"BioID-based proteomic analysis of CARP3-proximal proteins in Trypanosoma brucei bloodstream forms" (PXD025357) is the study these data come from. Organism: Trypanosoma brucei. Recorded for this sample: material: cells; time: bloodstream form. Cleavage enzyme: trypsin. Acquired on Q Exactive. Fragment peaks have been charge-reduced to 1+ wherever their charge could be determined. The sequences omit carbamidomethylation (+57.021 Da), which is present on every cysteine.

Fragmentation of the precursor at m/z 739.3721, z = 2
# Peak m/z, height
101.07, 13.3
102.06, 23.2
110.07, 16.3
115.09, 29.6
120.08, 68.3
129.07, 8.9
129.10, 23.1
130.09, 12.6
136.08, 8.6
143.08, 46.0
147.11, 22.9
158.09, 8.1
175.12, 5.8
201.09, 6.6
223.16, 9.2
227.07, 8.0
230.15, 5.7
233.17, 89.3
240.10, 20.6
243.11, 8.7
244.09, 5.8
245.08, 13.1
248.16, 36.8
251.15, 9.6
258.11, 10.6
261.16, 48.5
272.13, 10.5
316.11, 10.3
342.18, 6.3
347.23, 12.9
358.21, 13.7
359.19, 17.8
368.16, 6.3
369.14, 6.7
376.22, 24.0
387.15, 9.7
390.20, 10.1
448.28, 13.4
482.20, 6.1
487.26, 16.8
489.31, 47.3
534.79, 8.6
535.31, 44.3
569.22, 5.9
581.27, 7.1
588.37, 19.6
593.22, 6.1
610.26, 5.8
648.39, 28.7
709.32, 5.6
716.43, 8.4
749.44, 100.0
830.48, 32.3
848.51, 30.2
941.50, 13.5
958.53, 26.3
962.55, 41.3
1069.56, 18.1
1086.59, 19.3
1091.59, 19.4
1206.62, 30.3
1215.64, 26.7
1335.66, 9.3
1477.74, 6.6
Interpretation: AAEDENVTLSTSLK
Chance of being right: 99%
Elemental formula: C61H104N16O26 | Calculated monoisotopic mass: 1476.7308 Da | Error: -0.8 ppm | Intensity explained: 41% | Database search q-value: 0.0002 | Protein match: Uncharacterized protein (Tb11.02.0350, Q386N5) | Position in protein: 387-400 | Neutral mass: 1476.730 Da | Residues the ladder does not order: S12-L13
Interpreted peaks: [(749.44, "y7"), (143.08, "b2"), (535.31, "y5"), (962.55, "y9"), (1206.62, "y11"), (848.51, "y8"), (115.09, "a2"), (648.39, "y6"), (102.06, "immonium E"), (129.10, "y1-H2O"), (147.11, "y1"), (1091.59, "y10"), (448.28, "y4"), (347.23, "y3"), (130.09, "y1-NH3"), (272.13, "b3"), (316.11, "int(AED)"), (387.15, "b4"), (1335.66, "y12"), (369.14, "b4-H2O"), (1477.74, "parent")]